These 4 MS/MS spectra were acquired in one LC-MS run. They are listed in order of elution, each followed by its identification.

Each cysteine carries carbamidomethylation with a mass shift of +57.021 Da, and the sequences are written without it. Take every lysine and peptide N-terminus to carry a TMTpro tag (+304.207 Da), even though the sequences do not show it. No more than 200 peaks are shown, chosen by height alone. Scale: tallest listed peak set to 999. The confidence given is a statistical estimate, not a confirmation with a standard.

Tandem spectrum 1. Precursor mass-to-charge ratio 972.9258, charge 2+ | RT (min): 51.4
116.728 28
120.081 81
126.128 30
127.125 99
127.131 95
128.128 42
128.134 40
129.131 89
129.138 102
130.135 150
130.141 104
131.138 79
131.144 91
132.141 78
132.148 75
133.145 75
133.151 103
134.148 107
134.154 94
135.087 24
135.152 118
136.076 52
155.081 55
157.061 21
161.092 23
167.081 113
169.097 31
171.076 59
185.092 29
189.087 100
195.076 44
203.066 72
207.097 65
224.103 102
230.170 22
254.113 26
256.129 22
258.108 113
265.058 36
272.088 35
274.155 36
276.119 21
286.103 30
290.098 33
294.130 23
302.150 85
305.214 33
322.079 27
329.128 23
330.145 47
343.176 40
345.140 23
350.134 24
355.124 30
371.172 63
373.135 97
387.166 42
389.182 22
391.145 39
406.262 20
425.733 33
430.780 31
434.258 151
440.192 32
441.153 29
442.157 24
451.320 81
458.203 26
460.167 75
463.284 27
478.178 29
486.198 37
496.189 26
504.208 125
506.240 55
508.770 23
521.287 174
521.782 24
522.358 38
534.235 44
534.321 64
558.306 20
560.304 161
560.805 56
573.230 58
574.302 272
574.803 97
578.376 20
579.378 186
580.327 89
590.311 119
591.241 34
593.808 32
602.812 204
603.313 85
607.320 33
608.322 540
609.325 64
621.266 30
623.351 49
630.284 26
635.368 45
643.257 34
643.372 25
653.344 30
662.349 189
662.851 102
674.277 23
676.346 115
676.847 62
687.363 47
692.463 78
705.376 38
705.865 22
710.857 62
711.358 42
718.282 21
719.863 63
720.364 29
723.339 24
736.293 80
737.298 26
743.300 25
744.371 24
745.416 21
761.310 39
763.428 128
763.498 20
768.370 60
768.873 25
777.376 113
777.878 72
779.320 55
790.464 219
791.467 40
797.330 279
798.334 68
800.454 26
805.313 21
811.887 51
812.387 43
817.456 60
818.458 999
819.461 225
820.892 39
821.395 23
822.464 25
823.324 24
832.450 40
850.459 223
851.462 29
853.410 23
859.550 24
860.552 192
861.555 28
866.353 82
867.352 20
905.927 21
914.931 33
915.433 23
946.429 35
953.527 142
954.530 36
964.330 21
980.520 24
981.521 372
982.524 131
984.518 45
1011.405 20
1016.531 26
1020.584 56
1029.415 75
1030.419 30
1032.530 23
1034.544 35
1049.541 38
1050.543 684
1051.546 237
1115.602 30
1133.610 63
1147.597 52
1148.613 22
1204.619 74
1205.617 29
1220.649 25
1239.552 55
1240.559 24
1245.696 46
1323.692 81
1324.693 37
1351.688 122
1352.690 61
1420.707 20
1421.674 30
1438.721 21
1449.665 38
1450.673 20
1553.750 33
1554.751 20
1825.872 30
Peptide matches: {"ESSPLYS[Phospho]PGFSDSTS": "confident, 99%"}
Fragment ions: 207.097 is y2 | 294.130 is y3 | 496.189 is y5 | 643.257 is y6 | 797.330 is y8 | 964.330 is y9 | 434.258 is b1 | 521.287 is b2 | 608.322 is b3 | 705.376 is b4 | 818.458 is b5 | 981.521 is b6 | 1449.665 is b10 | 189.087 is y2-H2O | 276.119 is y3-H2O | 391.145 is y4-H2O | 478.178 is y5-H2O | 779.320 is y8-H2O | 866.353 is y9-H3PO4 | 1029.415 is y10-H3PO4 | 1239.552 is y12-H3PO4 | 590.311 is b3-H2O | 687.363 is b4-H2O | 800.454 is b5-H2O | 1050.543 is b7-H3PO4 | 1147.597 is b8-H3PO4 | 1204.619 is b9-H3PO4 | 1351.688 is b10-H3PO4 | 1438.721 is b11-H3PO4 | 1553.750 is b12-H3PO4 | 406.262 is a1 | 580.327 is a3 | 790.464 is a5 | 953.527 is a6 | 1421.674 is a10 | 155.081 is PG internal | 167.081 is SP-H2O internal | 185.092 is SP internal | 203.066 is SD internal | 265.058 is S[Phospho]P internal | 272.088 is SDS-H2O internal | 290.098 is SDS internal | 302.150 is PGF internal | 322.079 is S[Phospho]PG internal | 350.134 is FSD internal | 389.182 is PGFS internal | 504.208 is PGFSD internal | 591.241 is PGFSDS internal | 120.081 is Imm-F | 136.076 is Imm-Y | 305.214 is intact tag | 126.128 is tag reporter | 127.125 is tag reporter | 127.131 is tag reporter | 128.128 is tag reporter | 128.134 is tag reporter | 129.131 is tag reporter | 129.138 is tag reporter | 130.135 is tag reporter | 130.141 is tag reporter | 131.138 is tag reporter | 131.144 is tag reporter | 132.141 is tag reporter | 132.148 is tag reporter | 133.145 is tag reporter | 133.151 is tag reporter | 134.148 is tag reporter | 134.154 is tag reporter | 135.152 is tag reporter | 609.325 is b3 M+1 | 791.467 is a5 M+1 | 798.334 is y8 M+1 | 819.461 is b5 M+1 | 867.352 is y9-H3PO4 M+1 | 954.530 is a6 M+1 | 982.524 is b6 M+1 | 1030.419 is y10-H3PO4 M+1 | 1051.546 is b7-H3PO4 M+1 | 1205.617 is b9-H3PO4 M+1 | 1240.559 is y12-H3PO4 M+1 | 1352.690 is b10-H3PO4 M+1 | 1450.673 is b10 M+1 | 1554.751 is b12-H3PO4 M+1

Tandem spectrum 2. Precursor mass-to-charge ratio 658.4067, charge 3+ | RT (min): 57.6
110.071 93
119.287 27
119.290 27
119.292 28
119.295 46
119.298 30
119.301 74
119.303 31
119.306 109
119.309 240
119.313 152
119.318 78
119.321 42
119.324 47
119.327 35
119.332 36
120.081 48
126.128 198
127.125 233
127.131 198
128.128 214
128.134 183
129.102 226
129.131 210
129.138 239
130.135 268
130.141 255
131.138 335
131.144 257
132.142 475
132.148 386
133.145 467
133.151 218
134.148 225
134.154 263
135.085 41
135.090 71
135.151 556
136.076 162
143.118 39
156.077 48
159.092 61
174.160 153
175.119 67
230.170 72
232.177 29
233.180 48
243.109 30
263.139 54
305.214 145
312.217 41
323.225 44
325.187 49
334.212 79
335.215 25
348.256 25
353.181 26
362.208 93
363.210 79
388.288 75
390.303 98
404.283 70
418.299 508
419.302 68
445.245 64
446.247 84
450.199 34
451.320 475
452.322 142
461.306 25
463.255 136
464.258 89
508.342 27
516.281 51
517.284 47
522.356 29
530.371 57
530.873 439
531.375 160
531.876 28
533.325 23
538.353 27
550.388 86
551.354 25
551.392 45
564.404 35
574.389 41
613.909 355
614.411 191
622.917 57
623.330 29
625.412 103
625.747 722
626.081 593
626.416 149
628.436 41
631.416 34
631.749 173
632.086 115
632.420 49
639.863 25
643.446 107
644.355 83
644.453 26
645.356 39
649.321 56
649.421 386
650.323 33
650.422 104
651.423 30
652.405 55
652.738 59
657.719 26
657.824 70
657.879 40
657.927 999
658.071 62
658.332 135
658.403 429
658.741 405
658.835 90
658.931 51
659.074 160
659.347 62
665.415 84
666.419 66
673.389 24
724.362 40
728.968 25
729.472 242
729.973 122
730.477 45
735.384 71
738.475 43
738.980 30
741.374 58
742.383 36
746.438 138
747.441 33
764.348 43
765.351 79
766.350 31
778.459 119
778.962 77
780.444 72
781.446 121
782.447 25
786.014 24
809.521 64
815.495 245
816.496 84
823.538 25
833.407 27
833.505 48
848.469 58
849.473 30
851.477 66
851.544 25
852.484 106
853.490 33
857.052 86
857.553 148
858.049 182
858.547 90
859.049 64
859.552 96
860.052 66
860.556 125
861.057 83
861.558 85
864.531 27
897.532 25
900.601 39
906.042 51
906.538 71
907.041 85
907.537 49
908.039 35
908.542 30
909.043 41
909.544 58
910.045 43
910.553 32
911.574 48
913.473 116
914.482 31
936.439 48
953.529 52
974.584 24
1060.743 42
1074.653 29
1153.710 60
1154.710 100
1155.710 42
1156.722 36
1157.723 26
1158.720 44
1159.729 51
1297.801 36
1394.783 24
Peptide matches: {"IPLKPS[Phospho]PTK": "probable, 95%"}
Fragment ions: 451.320 is y1 | 649.421 is y3 | 913.473 is y5 | 673.389 is y6^2+ | 778.459 is y8^2+ | 418.299 is b1 | 628.436 is b3 | 1060.743 is b4 | 530.873 is b4^2+ | 631.416 is y3-H2O | 815.495 is y5-H3PO4 | 729.472 is y8-H3PO4^2+ | 522.356 is b4-NH3^2+ | 613.909 is b6-H3PO4^2+ | 390.303 is a1 | 625.747 is parent-H3PO4^3+ | 652.405 is parent-H2O^3+ | 658.403 is parent^3+ | 643.446 is PLK internal | 305.214 is intact tag | 126.128 is tag reporter | 127.125 is tag reporter | 127.131 is tag reporter | 128.128 is tag reporter | 128.134 is tag reporter | 129.131 is tag reporter | 129.138 is tag reporter | 130.135 is tag reporter | 130.141 is tag reporter | 131.138 is tag reporter | 131.144 is tag reporter | 132.142 is tag reporter | 132.148 is tag reporter | 133.145 is tag reporter | 133.151 is tag reporter | 134.148 is tag reporter | 134.154 is tag reporter | 135.151 is tag reporter | 419.302 is b1 M+1 | 452.322 is y1 M+1 | 531.375 is b4^2+ M+1 | 531.876 is b4^2+ M+2 | 614.411 is b6-H3PO4^2+ M+1 | 626.081 is parent-H3PO4^3+ M+1 | 626.416 is parent-H3PO4^3+ M+2 | 644.453 is PLK internal M+1 | 650.422 is y3 M+1 | 651.423 is y3 M+2 | 652.738 is parent-H2O^3+ M+1 | 658.741 is parent^3+ M+1 | 659.074 is parent^3+ M+2 | 729.973 is y8-H3PO4^2+ M+1 | 730.477 is y8-H3PO4^2+ M+2 | 778.962 is y8^2+ M+1 | 816.496 is y5-H3PO4 M+1 | 914.482 is y5 M+1

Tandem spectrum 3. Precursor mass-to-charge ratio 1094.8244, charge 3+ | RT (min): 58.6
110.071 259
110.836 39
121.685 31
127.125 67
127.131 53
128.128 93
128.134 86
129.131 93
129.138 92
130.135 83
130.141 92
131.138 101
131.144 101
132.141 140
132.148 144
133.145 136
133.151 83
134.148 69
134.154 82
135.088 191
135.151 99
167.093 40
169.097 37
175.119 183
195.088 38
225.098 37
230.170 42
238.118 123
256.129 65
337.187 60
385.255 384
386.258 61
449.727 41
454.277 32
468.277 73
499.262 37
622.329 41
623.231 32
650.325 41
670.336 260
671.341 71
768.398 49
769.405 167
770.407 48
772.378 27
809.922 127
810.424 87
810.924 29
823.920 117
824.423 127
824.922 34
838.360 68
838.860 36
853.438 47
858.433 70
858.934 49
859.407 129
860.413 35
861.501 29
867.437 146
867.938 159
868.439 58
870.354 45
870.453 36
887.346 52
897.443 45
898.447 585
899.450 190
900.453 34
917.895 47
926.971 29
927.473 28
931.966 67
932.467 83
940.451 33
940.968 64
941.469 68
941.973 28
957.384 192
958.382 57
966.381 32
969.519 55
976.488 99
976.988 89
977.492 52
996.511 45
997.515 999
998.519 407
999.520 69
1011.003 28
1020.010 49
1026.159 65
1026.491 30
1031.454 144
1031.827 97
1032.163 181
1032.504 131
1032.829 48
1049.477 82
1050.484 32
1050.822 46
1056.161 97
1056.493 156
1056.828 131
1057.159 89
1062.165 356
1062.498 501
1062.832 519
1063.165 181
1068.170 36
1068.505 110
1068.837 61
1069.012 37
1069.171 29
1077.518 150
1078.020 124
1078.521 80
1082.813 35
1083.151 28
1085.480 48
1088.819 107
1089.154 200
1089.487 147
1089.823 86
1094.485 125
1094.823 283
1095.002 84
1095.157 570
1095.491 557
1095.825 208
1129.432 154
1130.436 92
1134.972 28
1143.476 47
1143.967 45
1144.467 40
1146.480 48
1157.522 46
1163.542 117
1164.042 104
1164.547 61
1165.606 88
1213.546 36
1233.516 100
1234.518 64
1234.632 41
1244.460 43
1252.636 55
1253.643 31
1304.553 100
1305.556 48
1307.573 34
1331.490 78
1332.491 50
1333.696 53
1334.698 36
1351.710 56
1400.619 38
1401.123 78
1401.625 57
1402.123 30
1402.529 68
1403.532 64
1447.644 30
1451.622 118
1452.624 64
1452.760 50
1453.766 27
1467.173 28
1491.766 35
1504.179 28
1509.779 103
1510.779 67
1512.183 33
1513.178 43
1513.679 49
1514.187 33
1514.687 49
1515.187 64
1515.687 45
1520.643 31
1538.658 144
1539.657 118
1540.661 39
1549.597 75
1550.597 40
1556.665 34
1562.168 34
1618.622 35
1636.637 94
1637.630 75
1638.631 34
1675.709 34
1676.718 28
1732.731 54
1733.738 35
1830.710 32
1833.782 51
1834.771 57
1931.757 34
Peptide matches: {"YSDVEVPASVTGHSFASDGDSGTCS[Phospho]PLR": "confident, 98%"}
Fragment ions: 175.119 is y1 | 385.255 is y3 | 870.354 is y7 | 957.384 is y8 | 1129.432 is y10 | 1244.460 is y11 | 1331.490 is y12 | 1402.529 is y13 | 1549.597 is y14 | 1636.637 is y15 | 887.346 is y16^2+ | 1830.710 is y17 | 1931.757 is y18 | 966.381 is y18^2+ | 1143.476 is y22^2+ | 468.277 is b1 | 670.336 is b3 | 769.405 is b4 | 898.447 is b5 | 997.515 is b6 | 1165.606 is b8 | 1252.636 is b9 | 1351.710 is b10 | 1452.760 is b11 | 1509.779 is b12 | 823.920 is b13^2+ | 867.437 is b14^2+ | 940.968 is b15^2+ | 976.488 is b16^2+ | 1020.010 is b17^2+ | 1077.518 is b18^2+ | 1163.542 is b20^2+ | 454.277 is y4-H3PO4 | 772.378 is y7-H3PO4 | 859.407 is y8-H3PO4 | 1031.454 is y10-H3PO4 | 1146.480 is y11-H3PO4 | 1233.516 is y12-H3PO4 | 1304.553 is y13-H3PO4 | 1451.622 is y14-H3PO4 | 1538.658 is y15-H3PO4 | 1618.622 is y15-H2O | 1675.709 is y16-H3PO4 | 838.360 is y16-H3PO4^2+ | 1732.731 is y17-H3PO4 | 1833.782 is y18-H3PO4 | 1134.972 is y22-NH3^2+ | 1234.632 is b9-H2O | 1333.696 is b10-H2O | 1491.766 is b12-H2O | 858.433 is b14-H2O^2+ | 931.966 is b15-H2O^2+ | 1011.003 is b17-H2O^2+ | 1068.505 is b18-H2O^2+ | 1400.619 is b25-H3PO4^2+ | 870.453 is a5 | 969.519 is a6 | 1062.165 is parent-H3PO4^3+ | 1088.819 is parent-H2O^3+ | 1094.823 is parent^3+ | 167.093 is GH-CO internal | 169.097 is PA internal | 195.088 is GH internal | 225.098 is HS internal | 238.118 is PAS-H2O internal | 256.129 is PAS internal | 110.071 is Imm-H | 127.125 is tag reporter | 127.131 is tag reporter | 128.128 is tag reporter | 128.134 is tag reporter | 129.131 is tag reporter | 129.138 is tag reporter | 130.135 is tag reporter | 130.141 is tag reporter | 131.138 is tag reporter | 131.144 is tag reporter | 132.141 is tag reporter | 132.148 is tag reporter | 133.145 is tag reporter | 133.151 is tag reporter | 134.148 is tag reporter | 134.154 is tag reporter | 135.151 is tag reporter | 386.258 is y3 M+1 | 671.341 is b3 M+1 | 770.407 is b4 M+1 | 824.423 is b13^2+ M+1 | 824.922 is b13^2+ M+2 | 838.860 is y16-H3PO4^2+ M+1 | 858.934 is b14-H2O^2+ M+1 | 860.413 is y8-H3PO4 M+1 | 867.938 is b14^2+ M+1 | 868.439 is b14^2+ M+2 | 899.450 is b5 M+1 | 900.453 is b5 M+2 | 932.467 is b15-H2O^2+ M+1 | 941.469 is b15^2+ M+1 | 941.973 is b15^2+ M+2 | 958.382 is y8 M+1 | 976.988 is b16^2+ M+1 | 977.492 is b16^2+ M+2 | 998.519 is b6 M+1 | 999.520 is b6 M+2 | 1062.498 is parent-H3PO4^3+ M+1 | 1062.832 is parent-H3PO4^3+ M+2 | 1063.165 is parent-H3PO4^3+ M+3 | 1069.012 is b18-H2O^2+ M+1 | 1078.020 is b18^2+ M+1 | 1078.521 is b18^2+ M+2 | 1089.154 is parent-H2O^3+ M+1 | 1089.487 is parent-H2O^3+ M+2 | 1089.823 is parent-H2O^3+ M+3 | 1095.157 is parent^3+ M+1 | 1095.491 is parent^3+ M+2 | 1095.825 is parent^3+ M+3 | 1130.436 is y10 M+1 | 1164.042 is b20^2+ M+1 | 1164.547 is b20^2+ M+2 | 1234.518 is y12-H3PO4 M+1 | 1253.643 is b9 M+1 | 1305.556 is y13-H3PO4 M+1 | 1332.491 is y12 M+1 | 1334.698 is b10-H2O M+1 | 1401.123 is b25-H3PO4^2+ M+1 | 1401.625 is b25-H3PO4^2+ M+2 | 1402.123 is b25-H3PO4^2+ M+3 | 1403.532 is y13 M+1 | 1452.624 is y14-H3PO4 M+1 | 1453.766 is b11 M+1 | 1510.779 is b12 M+1 | 1539.657 is y15-H3PO4 M+1 | 1540.661 is y15-H3PO4 M+2 | 1550.597 is y14 M+1 | 1637.630 is y15 M+1 | 1638.631 is y15 M+2 | 1676.718 is y16-H3PO4 M+1 | 1733.738 is y17-H3PO4 M+1 | 1834.771 is y18-H3PO4 M+1

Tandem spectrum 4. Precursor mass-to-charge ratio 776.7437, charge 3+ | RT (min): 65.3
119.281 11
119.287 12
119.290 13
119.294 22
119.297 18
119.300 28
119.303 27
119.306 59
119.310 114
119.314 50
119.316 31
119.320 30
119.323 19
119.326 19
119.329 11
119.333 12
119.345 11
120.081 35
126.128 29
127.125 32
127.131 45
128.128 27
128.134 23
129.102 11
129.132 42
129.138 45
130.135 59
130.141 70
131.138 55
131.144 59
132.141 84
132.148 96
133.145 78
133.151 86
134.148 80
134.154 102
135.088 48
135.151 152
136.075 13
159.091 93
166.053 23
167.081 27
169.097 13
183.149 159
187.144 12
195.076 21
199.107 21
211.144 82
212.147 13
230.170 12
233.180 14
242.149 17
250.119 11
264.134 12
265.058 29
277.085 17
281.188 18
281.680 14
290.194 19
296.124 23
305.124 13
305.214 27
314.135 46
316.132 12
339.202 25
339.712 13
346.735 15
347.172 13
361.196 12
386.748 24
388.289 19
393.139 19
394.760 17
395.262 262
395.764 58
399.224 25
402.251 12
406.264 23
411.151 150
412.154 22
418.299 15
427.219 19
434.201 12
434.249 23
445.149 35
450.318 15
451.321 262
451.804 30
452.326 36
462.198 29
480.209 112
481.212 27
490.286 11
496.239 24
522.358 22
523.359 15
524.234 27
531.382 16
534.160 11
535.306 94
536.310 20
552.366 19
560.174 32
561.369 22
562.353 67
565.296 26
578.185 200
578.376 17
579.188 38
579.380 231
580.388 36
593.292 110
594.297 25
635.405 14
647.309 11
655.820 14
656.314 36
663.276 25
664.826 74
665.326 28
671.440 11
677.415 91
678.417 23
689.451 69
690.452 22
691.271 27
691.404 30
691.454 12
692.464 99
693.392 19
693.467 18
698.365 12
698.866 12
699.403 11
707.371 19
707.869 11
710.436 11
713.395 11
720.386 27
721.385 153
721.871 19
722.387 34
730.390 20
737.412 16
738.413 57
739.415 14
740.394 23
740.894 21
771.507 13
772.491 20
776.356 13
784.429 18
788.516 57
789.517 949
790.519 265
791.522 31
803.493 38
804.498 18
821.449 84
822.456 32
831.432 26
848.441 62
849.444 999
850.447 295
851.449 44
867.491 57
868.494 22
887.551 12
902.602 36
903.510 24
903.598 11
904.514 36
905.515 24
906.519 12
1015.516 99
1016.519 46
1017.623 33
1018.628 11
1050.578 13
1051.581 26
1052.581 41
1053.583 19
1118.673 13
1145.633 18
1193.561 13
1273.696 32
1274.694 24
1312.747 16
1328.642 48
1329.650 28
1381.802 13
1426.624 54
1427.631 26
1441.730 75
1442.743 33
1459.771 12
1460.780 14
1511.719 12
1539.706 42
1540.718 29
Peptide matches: {"TEWQPS[Phospho]PTDIPLQK": "confident, 98%"}
Fragment ions: 451.321 is y1 | 579.380 is y2 | 290.194 is y2^2+ | 692.464 is y3 | 346.735 is y3^2+ | 789.517 is y4 | 395.262 is y4^2+ | 902.602 is y5 | 451.804 is y5^2+ | 1017.623 is y6 | 1118.673 is y7 | 740.394 is y10^2+ | 406.264 is b1 | 535.306 is b2 | 721.385 is b3 | 849.444 is b4 | 1426.624 is b9 | 1539.706 is b10 | 561.369 is y2-H2O | 562.353 is y2-NH3 | 281.680 is y2-NH3^2+ | 771.507 is y4-H2O | 772.491 is y4-NH3 | 386.748 is y4-NH3^2+ | 1381.802 is y10-H3PO4 | 691.404 is y10-H3PO4^2+ | 831.432 is b4-H2O | 1015.516 is b6-H3PO4 | 1328.642 is b9-H3PO4 | 1441.730 is b10-H3PO4 | 693.392 is a3 | 821.449 is a4 | 1511.719 is a10 | 183.149 is IP-CO internal | 199.107 is PT internal | 211.144 is IP internal | 242.149 is LQ internal | 265.058 is PS[Phospho] internal | 296.124 is PTD-H2O internal | 314.135 is PTD internal | 316.132 is EW internal | 339.202 is PLQ internal | 427.219 is PTDI internal | 578.185 is PS[Phospho]PTD internal | 691.271 is PS[Phospho]PTDI internal | 159.091 is Imm-W | 305.214 is intact tag | 126.128 is tag reporter | 127.125 is tag reporter | 127.131 is tag reporter | 128.128 is tag reporter | 128.134 is tag reporter | 129.132 is tag reporter | 129.138 is tag reporter | 130.135 is tag reporter | 130.141 is tag reporter | 131.138 is tag reporter | 131.144 is tag reporter | 132.141 is tag reporter | 132.148 is tag reporter | 133.145 is tag reporter | 133.151 is tag reporter | 134.148 is tag reporter | 134.154 is tag reporter | 135.151 is tag reporter | 212.147 is IP internal M+1 | 395.764 is y4^2+ M+1 | 452.326 is y1 M+1 | 536.310 is b2 M+1 | 579.188 is PS[Phospho]PTD internal M+1 | 580.388 is y2 M+1 | 693.467 is y3 M+1 | 722.387 is b3 M+1 | 740.894 is y10^2+ M+1 | 790.519 is y4 M+1 | 791.522 is y4 M+2 | 822.456 is a4 M+1 | 850.447 is b4 M+1 | 851.449 is b4 M+2 | 903.598 is y5 M+1 | 1016.519 is b6-H3PO4 M+1 | 1018.628 is y6 M+1 | 1329.650 is b9-H3PO4 M+1 | 1427.631 is b9 M+1 | 1442.743 is b10-H3PO4 M+1 | 1540.718 is b10 M+1

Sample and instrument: Material from Mus musculus was analysed. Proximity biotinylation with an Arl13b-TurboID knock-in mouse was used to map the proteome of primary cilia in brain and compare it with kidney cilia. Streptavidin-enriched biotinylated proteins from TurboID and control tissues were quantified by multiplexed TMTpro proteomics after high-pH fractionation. Conditions of this sample: extract: streptavidin-enriched biotinylated proteins. Protein cleavage by trypsin. Method used for fragmentation: HCD.